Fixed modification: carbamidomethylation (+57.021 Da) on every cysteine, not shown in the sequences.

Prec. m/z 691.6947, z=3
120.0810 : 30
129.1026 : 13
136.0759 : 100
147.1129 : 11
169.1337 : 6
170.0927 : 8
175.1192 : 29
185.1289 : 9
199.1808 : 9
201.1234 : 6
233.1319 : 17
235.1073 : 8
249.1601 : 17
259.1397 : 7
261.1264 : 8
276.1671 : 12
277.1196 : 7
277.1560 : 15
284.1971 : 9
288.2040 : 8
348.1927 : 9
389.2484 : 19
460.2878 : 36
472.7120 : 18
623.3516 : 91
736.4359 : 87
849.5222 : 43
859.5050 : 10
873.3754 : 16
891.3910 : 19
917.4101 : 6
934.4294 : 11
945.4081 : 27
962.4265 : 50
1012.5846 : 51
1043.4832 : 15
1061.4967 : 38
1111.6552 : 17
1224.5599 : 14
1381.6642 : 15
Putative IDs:
- M[+15.9949]LDDKGNTAVYLLYALTR | high
Modified residues: oxidation on M1 | Monoisotopic mass: 2072.0612 Da | Precursor error: +0.5 ppm | Share of listed intensity explained: 85% | Cleavages seen: 11 of 17 | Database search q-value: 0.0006 | Order not shown by the fragments: M1-L2, D3-T8
Assigned peaks: imm(Y) 136.0759, y5+ 623.3516, y6+ 736.4359, y8+ 1012.5846, b9+ 962.4265, y7+ 849.5222, b10+ 1061.4967, y4+ 460.2878, y1+ 175.1192, b9-NH3+ 945.4081, y3+ 389.2484, b8+ 891.3910, b9-H2O++ 472.7120, a2+ 233.1319, internal YL-CO 249.1601, y9+ 1111.6552, b8-H2O+ 873.3754, internal YL 277.1560, b10-H2O+ 1043.4832, b11+ 1224.5599, y2+ 276.1671, a9+ 934.4294, internal AL 185.1289, internal LYA 348.1927, internal YA 235.1073, b2+ 261.1264, y2-NH3+ 259.1397

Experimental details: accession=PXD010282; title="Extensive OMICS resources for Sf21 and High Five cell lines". Species listed for the study: Spodoptera frugiperda and Trichoplusia ni. Conditions of this sample: strain: Sf21; material: cells; extract: tryptic peptides, high pH reversed-phase prefractionated; method: MaxQuant Andromeda peak list, HCD FTMS. Digestion enzyme: trypsin. These are deconvoluted peaks, so an ion of higher charge, the precursor included, can appear at its 1+ m/z.